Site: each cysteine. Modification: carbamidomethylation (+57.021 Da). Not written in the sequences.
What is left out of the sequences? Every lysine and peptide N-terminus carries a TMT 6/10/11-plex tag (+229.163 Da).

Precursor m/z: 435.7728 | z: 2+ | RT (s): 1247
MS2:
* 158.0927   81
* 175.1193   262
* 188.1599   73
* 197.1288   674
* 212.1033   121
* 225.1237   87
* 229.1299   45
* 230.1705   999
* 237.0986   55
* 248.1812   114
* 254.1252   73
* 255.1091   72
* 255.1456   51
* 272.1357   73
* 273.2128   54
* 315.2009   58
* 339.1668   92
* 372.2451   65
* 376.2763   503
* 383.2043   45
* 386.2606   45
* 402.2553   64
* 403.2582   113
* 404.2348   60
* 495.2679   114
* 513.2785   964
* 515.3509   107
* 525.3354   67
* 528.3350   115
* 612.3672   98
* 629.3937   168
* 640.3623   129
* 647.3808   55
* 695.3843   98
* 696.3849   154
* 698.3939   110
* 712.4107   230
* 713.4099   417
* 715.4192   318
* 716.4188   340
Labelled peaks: 158.0927 y1-NH3, 175.1193 y1, 229.1299 y2-NH3, 230.1705 cleaved tag, 273.2128 a1, 372.2451 b2, 383.2043 y4-NH3, 528.3350 b4
Assignment: AAVGPAR [90%]
Modifications: only the fixed ones
Chemical formula: C35[13C]4H68N11[15N]O10
Precursor error: +2.8 ppm
Explained intensity: 23%
Cleavages seen: 3 of 6
Source protein: FMR1 autosomal homolog 2 (Fxr2, A0A991EKZ2)
Residues: 28-34
Protein's organism: Mus musculus
Observed mass: 869.531 Da

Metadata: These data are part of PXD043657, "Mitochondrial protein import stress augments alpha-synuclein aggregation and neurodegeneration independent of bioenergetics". The origin of the sample is Mus musculus. Sample conditions: material: spinal cord, Triton X-100 insoluble fraction; extract: 0.5% Triton X-100 insoluble fraction. Cleavage enzyme: trypsin. Data acquired on Orbitrap Fusion Lumos.